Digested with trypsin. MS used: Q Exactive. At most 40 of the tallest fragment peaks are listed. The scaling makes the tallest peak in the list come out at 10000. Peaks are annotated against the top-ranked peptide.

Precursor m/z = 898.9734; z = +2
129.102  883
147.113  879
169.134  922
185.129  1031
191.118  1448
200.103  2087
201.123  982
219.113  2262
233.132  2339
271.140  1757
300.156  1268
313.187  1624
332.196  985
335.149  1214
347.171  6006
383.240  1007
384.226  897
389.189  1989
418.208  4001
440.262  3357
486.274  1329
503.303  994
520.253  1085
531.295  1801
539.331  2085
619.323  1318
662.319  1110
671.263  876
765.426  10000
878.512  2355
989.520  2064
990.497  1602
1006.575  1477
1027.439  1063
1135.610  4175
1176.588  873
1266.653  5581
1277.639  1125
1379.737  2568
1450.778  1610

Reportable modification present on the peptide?
No modifications to list.

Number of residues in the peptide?
It contains 16 residues.

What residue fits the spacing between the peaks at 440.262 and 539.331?
The peaks are 99.069 apart, matching valine (V) with residue mass 99.068.

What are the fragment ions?
mz,ion
147.113,y1
383.240,y3
440.262,y4
539.331,y5
765.426,y7
878.512,y8
1006.575,y9
1135.610,y10
1266.653,y11
1379.737,y12
1450.778,y13
219.113,b2
347.171,b3
418.208,b4
531.295,b5
129.102,y1-H2O
191.118,a2
185.129,int(AL)
200.103,int(AQ)
271.140,int(AQA)
313.187,int(QAL)
384.226,int(AQAL)
520.253,int(PEVGH)
619.323,int(PEVGHV)

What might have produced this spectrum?
FAQALMEQLPEVGHVK (confidence 99%)

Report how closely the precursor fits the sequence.
Since the calculated m/z is 898.9718, the error works out to +1.8 ppm.

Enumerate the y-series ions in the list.
y1, y3, y4, y5, y7, y8, y9, y10, y11, y12 and y13.

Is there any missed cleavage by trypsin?
Count: 0.